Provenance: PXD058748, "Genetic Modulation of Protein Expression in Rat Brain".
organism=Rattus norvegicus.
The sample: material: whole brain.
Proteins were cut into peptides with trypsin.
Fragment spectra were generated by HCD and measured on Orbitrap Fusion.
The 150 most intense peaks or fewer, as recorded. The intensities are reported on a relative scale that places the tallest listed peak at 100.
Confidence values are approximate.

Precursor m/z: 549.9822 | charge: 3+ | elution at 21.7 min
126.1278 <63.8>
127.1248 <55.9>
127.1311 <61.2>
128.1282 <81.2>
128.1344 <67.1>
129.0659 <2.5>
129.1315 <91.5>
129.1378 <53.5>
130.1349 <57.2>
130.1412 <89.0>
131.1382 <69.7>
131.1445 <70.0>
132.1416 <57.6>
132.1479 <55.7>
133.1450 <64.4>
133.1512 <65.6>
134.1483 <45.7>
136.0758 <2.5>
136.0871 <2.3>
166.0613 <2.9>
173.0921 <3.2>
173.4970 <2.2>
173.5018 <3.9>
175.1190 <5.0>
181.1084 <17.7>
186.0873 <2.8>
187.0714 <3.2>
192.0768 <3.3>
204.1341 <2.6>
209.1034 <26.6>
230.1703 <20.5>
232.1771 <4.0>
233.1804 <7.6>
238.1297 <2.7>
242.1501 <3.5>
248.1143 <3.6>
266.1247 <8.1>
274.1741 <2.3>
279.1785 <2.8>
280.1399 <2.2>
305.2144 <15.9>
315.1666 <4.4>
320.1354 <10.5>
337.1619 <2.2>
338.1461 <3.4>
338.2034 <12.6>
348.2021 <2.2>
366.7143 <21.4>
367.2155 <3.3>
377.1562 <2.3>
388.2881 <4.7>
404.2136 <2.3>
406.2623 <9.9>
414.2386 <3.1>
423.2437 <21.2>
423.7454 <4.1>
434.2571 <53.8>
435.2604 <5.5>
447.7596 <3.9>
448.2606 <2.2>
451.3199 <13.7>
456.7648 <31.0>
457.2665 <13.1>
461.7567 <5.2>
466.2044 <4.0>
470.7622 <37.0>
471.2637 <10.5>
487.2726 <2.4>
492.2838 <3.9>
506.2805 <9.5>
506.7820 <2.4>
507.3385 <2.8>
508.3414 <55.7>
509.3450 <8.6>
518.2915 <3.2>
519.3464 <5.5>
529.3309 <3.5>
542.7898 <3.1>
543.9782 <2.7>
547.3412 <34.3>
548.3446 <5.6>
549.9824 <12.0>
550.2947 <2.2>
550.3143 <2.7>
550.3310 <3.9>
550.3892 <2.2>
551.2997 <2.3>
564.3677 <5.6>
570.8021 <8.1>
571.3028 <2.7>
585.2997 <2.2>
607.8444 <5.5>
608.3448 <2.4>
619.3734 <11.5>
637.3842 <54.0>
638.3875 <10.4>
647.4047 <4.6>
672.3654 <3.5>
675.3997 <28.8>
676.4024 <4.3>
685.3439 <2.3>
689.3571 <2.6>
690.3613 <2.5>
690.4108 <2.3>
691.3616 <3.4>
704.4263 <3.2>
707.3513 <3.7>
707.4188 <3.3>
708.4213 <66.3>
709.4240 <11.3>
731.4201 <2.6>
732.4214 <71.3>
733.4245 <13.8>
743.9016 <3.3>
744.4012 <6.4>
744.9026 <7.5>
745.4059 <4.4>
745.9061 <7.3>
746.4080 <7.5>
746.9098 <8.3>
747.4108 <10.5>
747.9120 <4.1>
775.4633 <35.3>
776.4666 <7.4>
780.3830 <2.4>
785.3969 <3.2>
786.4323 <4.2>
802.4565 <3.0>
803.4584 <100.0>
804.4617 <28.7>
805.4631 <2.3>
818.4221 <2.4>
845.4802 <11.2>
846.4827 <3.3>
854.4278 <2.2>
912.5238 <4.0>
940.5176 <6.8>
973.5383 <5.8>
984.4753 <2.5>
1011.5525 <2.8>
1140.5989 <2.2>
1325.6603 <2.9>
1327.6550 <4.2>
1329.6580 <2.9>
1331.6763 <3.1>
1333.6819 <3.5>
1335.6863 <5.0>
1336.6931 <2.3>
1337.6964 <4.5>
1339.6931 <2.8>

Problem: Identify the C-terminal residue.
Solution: K (lysine).

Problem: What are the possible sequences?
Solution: (tmtpro)-ELQGAHAEGK(tmtpro)
ID confidence: 0.99

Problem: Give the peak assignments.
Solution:
m/z 126.1278: reporter
m/z 127.1248: reporter
m/z 127.1311: reporter
m/z 128.1282: reporter
m/z 128.1344: reporter
m/z 129.0659: internal-GA
m/z 129.1315: reporter
m/z 129.1378: reporter
m/z 130.1349: reporter
m/z 130.1412: reporter
m/z 131.1382: reporter
m/z 131.1445: reporter
m/z 132.1416: reporter
m/z 132.1479: reporter
m/z 133.1450: reporter
m/z 133.1512: reporter
m/z 134.1483: reporter
m/z 181.1084: internal-AH-28
m/z 186.0873: internal-QG
m/z 187.0714: internal-EG
m/z 209.1034: internal-AH
m/z 242.1501: internal-LQ
m/z 266.1247: internal-GAH
m/z 280.1399: internal-AHA
m/z 305.2144: tag ion
m/z 320.1354: internal-HAE-18
m/z 337.1619: internal-GAHA
m/z 338.1461: internal-HAE
m/z 406.2623: a_1
m/z 414.2386: y_5-18^2
m/z 423.2437: y_5^2
m/z 423.7454: y_5^2+i
m/z 434.2571: b_1
m/z 435.2604: b_1+i
m/z 451.3199: y_1
m/z 461.7567: b_6-18^2
m/z 470.7622: b_6^2
m/z 471.2637: b_6^2+i
m/z 487.2726: y_7^2
m/z 506.2805: b_7^2
m/z 506.7820: b_7^2+i
m/z 508.3414: y_2
m/z 509.3450: y_2+i
m/z 519.3464: a_2
m/z 529.3309: b_2-18
m/z 542.7898: y_8-17^2
m/z 543.9782: p-18^3
m/z 547.3412: b_2
m/z 548.3446: b_2+i
m/z 549.9824: p^3
m/z 550.3143: p^3+i
m/z 570.8021: b_8^2
m/z 571.3028: b_8^2+i
m/z 607.8444: y_9^2
m/z 608.3448: y_9^2+i
m/z 619.3734: y_3-18
m/z 637.3842: y_3
m/z 638.3875: y_3+i
m/z 647.4047: a_3
m/z 675.3997: b_3
m/z 676.4024: b_3+i
m/z 690.4108: y_4-18
m/z 704.4263: a_4
m/z 708.4213: y_4
m/z 709.4240: y_4+i
m/z 732.4214: b_4
m/z 733.4245: b_4+i
m/z 775.4633: a_5
m/z 776.4666: a_5+i
m/z 786.4323: b_5-17
m/z 803.4584: b_5
m/z 804.4617: b_5+i
m/z 805.4631: b_5+2i
m/z 845.4802: y_5
m/z 846.4827: y_5+i
m/z 912.5238: a_6
m/z 940.5176: b_6
m/z 973.5383: y_7
m/z 1011.5525: b_7
m/z 1140.5989: b_8

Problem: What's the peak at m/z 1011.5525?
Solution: m/z 1011.5525 is labelled b_7, which refers to the first 7 residues (ELQGAHA), charge 1+.

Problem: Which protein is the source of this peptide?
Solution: Phosphoprotein associated with glycosphingolipid-enriched microdomains 1 (Pag1, Q9JM80), residues 209 to 218; number of other genes with the same peptide: 1.

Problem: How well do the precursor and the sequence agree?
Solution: The error is +0.6 ppm, given a calculated m/z of 549.9818.

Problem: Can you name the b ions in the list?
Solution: b1, b2, b3, b4, b5, b6, b7 and b8.